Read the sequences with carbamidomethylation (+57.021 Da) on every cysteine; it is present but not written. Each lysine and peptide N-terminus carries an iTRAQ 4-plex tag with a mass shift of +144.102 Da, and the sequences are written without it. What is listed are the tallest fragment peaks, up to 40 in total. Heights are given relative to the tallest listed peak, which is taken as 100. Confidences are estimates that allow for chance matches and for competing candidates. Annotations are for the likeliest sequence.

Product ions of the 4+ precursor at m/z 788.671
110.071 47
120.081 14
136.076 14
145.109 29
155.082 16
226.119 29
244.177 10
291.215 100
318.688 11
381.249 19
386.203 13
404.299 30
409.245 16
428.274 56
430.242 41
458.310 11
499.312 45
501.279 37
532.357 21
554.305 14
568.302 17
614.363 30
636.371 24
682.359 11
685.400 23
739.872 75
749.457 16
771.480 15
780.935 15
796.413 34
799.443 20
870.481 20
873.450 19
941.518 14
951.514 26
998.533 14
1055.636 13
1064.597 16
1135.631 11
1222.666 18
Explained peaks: y1 at 291.215, y2 at 428.274, y3 at 499.312, y4 at 636.371, y4^2 at 318.688, y5 at 749.457, y7 at 951.514, y8 at 1064.597, y9 at 1135.631, y10 at 1222.666, y14^2 at 780.935, b1 at 244.177, b3 at 430.242, b4 at 501.279, b5 at 614.363, b6 at 685.400, b7 at 799.443, b8 at 870.481, b9 at 941.518, b10 at 998.533, b11^2 at 568.302, b13^2 at 682.359, b14^2 at 739.872, b15^2 at 796.413, b17^2 at 873.450, internal PG at 155.082, internal PGA at 226.119, imm(H) at 110.071, whole tag at 145.109
Best candidate: VADALANAAGHLDDLPGALSALSDLHAHK (very high, 99%)
Modifications: only the fixed ones
Molecular formula: C132[13C]6H223N39[15N]2O43
Observed mass: 3150.655 Da
Order taken from the database: A2-D3, L12-D13, P16-G17, A18-L19, S23-D24

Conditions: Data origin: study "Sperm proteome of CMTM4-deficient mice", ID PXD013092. Material from Mus musculus was analysed. Sample details: material: sperm; itraq mix: Cmtm4 knockout and wild type. enzyme=trypsin. For these measurements the instrument was Q Exactive.